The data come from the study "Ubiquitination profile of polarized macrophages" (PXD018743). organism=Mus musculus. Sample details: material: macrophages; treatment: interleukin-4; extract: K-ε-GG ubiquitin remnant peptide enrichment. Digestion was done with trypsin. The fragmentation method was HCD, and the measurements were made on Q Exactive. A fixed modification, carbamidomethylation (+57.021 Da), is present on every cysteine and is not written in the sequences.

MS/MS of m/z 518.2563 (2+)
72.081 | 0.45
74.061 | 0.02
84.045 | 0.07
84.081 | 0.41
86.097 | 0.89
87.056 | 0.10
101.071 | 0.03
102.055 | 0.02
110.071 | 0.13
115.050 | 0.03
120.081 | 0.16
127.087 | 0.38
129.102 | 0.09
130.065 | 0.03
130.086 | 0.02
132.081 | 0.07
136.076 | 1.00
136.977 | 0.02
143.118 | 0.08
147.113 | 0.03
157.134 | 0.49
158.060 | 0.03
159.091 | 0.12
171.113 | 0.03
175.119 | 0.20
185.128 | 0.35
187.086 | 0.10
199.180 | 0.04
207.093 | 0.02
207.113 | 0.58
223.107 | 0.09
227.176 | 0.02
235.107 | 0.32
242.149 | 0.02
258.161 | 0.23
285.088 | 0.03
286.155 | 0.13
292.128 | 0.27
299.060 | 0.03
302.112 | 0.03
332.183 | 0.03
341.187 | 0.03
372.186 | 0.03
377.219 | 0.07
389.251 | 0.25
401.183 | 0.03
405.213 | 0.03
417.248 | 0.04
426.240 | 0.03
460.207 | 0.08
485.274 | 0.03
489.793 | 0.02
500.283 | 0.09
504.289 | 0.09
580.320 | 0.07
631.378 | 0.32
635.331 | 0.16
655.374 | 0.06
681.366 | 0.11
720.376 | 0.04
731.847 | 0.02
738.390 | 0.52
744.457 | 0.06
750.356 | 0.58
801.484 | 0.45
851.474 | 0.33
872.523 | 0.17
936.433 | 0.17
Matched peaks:
72.081: Imm-V
159.091: Imm-W
175.119: y1
258.161: a2
286.155: b2
401.183: b3
460.207: y6-17^2+
504.289: y3
635.331: y4
750.356: y5
936.433: y6
Candidate sequences:
  VWDMSK[GG]R [0.99]
Formula: C44H70N14O13S; Precursor mass error: +1.3 ppm; Share of listed intensity explained: 20%; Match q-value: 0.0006; Precursor neutral mass: 1034.498 Da; Order not shown by the fragments: S5-K6